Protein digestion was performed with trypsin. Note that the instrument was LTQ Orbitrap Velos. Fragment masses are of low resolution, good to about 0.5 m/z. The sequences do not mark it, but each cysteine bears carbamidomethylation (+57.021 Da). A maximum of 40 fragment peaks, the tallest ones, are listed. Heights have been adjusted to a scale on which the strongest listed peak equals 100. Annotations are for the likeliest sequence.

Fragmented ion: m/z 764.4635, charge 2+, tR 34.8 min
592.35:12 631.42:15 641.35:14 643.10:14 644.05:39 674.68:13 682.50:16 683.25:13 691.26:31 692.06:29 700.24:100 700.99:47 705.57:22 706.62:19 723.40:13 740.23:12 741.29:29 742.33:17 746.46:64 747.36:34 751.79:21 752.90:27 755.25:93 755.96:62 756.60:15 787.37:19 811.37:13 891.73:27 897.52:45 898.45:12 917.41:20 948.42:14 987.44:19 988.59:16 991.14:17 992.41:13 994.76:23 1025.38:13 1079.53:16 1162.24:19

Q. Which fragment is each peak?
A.
y5: 631.42
y12^2: 644.05
b13^2 or y13-18^2: 691.26
y13^2: 700.24
b7-18: 723.40
b7: 741.29
b7 13C: 742.33
p-18^2: 755.25
y7: 787.37
b9: 897.52
b9 13C: 898.45
y9: 987.44
b10: 1025.38

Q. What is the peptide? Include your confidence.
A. KIGLETVGVKINEK
Posterior probability: 0.99
Lower-ranked matches: none